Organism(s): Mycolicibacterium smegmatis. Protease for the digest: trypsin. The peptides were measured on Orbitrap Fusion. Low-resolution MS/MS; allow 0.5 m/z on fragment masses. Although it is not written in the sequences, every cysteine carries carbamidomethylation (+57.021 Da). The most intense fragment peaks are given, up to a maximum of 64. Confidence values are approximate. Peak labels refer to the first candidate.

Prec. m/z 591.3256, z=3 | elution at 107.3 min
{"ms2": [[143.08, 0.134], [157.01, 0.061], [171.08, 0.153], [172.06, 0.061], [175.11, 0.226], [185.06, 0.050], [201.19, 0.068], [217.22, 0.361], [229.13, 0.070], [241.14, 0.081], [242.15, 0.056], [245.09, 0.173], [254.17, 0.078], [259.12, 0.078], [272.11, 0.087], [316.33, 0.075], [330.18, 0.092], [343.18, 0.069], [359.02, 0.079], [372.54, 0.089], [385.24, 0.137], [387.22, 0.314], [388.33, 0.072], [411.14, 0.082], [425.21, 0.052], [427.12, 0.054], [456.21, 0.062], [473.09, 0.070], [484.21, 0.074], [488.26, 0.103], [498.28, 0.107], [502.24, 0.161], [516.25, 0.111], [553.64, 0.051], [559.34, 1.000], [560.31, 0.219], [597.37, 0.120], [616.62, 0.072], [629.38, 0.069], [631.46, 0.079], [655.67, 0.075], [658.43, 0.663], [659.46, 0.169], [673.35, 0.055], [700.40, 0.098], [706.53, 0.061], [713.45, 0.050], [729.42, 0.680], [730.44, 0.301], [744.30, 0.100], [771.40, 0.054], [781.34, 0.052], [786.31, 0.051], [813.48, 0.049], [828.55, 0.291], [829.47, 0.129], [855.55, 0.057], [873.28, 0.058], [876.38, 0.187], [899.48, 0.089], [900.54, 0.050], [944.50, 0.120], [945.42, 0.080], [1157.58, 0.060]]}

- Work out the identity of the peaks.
  175.11  y1
387.22  y3
502.24  y4
559.34  y5
658.43  y6
330.18  y6^2+
729.42  y7
828.55  y8
899.48  y9
1157.58  y11
245.09  b2
516.25  b5
744.30  b7
944.50  b9
157.01  y1-H2O
484.21  y4-H2O
385.24  b4-H2O
498.28  b5-H2O
597.37  b6-H2O
217.22  a2
488.26  a5
388.33  y3 13C
560.31  y5 13C
659.46  y6 13C
730.44  y7 13C
829.47  y8 13C
900.54  y9 13C
945.42  b9 13C

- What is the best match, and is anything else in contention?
  MLASLVEEAVAVGDLVR
Confidence: confident, 99%